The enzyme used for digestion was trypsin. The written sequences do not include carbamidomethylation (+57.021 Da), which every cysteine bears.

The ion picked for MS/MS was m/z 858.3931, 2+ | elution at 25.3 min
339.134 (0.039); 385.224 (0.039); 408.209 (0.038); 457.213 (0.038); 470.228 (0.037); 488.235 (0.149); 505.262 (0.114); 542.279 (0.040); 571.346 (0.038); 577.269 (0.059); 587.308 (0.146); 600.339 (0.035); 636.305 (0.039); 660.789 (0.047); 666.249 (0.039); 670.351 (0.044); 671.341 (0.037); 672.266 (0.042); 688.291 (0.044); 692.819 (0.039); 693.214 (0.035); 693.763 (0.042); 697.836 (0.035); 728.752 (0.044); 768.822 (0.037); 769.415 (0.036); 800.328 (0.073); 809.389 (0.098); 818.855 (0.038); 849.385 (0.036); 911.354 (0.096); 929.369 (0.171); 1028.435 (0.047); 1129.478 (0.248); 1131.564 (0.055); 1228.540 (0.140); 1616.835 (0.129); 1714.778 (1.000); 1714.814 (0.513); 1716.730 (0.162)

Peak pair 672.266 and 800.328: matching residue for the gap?
The spacing comes out at 128.062. That corresponds to glutamine (Q), residue mass 128.059.

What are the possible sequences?
#1 TDTGIVTVEQS[Phospho]PSSSK 95%

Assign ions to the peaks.
- 408.21: y4
- 470.23: b5-H2O
- 488.24: b5
- 505.26: y5
- 587.31: b6
- 670.35: b7-H2O
- 672.27: y6
- 769.42: b8-H2O
- 800.33: y7
- 809.39: precursor-H3PO4²⁺
- 849.39: precursor-H2O²⁺
- 911.35: y8-H2O
- 929.37: y8
- 1028.44: y9
- 1129.48: y10
- 1228.54: y11